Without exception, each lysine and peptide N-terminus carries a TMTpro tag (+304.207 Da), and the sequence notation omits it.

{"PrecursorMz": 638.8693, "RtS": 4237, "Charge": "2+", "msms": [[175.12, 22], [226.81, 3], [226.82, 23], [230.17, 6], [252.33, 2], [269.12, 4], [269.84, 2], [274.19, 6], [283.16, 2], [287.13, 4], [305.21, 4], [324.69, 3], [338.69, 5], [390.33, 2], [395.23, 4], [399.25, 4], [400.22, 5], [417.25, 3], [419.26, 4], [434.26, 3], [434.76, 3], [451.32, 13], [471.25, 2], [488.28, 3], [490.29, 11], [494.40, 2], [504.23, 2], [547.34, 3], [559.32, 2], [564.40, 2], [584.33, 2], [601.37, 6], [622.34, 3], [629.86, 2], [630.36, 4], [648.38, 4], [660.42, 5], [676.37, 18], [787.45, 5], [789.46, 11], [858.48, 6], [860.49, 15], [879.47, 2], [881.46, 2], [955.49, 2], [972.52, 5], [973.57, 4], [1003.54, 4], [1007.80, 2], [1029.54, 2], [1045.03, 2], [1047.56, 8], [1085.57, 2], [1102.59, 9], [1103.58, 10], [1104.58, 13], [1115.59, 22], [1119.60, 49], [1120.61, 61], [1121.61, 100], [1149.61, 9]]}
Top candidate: NAWLALER (confident)
Modifications: only the fixed ones; Theoretical neutral mass: 1275.7260 Da; Explained intensity: 25%; Bonds covered: 7 of 7; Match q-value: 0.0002; Order not fixed by the main ion series: none
Explained peaks: y1 = 175.12, b3 = 676.37, b5 = 860.49, b2 = 490.29, b4 = 789.46, y7 = 858.48, y5 = 601.37, y6 = 787.45, y3-NH3 = 400.22, cleaved tag = 305.21, parent-NH3++ = 630.36, b1 = 419.26, b6 = 973.57, y2-NH3 = 287.13, a3 = 648.38, y4 = 488.28, y3 = 417.25, parent-H2O++ = 629.86, y4-NH3 = 471.25, y5-NH3 = 584.33

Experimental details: Cleaved with trypsin. Acquired on Orbitrap Fusion Lumos.